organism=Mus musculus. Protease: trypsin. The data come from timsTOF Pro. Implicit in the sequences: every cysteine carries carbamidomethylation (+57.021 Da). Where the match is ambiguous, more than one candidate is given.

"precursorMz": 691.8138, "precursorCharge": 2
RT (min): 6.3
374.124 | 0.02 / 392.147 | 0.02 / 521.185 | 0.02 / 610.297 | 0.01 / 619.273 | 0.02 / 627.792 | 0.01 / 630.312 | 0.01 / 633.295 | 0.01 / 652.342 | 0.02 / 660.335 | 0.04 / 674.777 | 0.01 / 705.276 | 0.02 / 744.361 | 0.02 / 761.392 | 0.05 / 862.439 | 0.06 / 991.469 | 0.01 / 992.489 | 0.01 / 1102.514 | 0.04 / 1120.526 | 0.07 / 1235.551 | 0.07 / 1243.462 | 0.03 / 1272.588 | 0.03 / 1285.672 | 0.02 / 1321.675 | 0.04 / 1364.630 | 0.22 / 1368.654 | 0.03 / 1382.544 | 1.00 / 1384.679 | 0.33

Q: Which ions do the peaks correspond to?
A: y6 (660.335), y7 (761.392), y8 (862.439), y9 (991.469), y10 (1120.526), y11 (1235.551), b3 (392.147), b4 (521.185), y7-NH3 (744.361), y10-H2O (1102.514), b6-H2O (705.276)

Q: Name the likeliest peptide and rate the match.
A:
* FDEETTNGEGRK | 99%